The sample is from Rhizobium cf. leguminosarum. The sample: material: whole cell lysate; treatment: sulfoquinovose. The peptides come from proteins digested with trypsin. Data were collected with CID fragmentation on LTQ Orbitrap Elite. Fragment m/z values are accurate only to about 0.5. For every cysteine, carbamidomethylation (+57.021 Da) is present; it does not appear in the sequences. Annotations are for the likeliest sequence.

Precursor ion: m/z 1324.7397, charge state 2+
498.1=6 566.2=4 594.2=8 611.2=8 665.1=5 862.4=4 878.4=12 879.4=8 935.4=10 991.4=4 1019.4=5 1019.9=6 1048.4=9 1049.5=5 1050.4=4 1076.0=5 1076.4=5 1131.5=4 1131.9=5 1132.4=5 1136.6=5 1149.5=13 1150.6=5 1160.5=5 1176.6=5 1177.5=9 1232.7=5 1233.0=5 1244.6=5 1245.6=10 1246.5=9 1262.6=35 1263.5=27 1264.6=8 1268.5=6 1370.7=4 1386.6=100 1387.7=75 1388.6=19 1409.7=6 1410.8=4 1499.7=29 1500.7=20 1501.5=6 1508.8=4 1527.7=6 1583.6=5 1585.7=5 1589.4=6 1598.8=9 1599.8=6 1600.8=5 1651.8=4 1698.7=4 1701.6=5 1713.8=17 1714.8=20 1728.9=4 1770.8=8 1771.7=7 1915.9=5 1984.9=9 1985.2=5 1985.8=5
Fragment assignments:
m/z 665.1: y5
m/z 878.4: y7
m/z 991.4: y8
m/z 1048.4: y9
m/z 1176.6: y10
m/z 1386.6: y12
m/z 1499.7: y13
m/z 1598.8: y14
m/z 1713.8: y15
m/z 1019.4: y18++
m/z 1076.0: y19++
m/z 1232.7: y22++
m/z 498.1: b5
m/z 611.2: b6
m/z 935.4: b9
m/z 1050.4: b10
m/z 1149.5: b11
m/z 1262.6: b12
m/z 1600.8: b15
m/z 1770.8: b17
m/z 594.2: b6-NH3
m/z 1131.5: b11-H2O
m/z 1132.4: b11-NH3
m/z 1244.6: b12-H2O
m/z 1245.6: b12-NH3
m/z 879.4: y7 13C
m/z 1049.5: y9 13C
m/z 1150.6: b11 13C
m/z 1246.5: b12-NH3 13C
m/z 1263.5: b12 13C
m/z 1387.7: y12 13C
m/z 1500.7: y13 13C
m/z 1599.8: y14 13C
m/z 1714.8: y15 13C
m/z 1771.7: b17 13C
Interpretation: LAAQNIPNIDVLPIQGINVYDIVR [99%]
PTMs: none
Precursor mass error: -1.8 ppm
Bonds covered: 12 of 23
Measured neutral mass: 2647.465 Da
Order not shown by the fragments: L1-A2, A3-N5, P7-I9, P13-I14, N18-V19, Y20-R24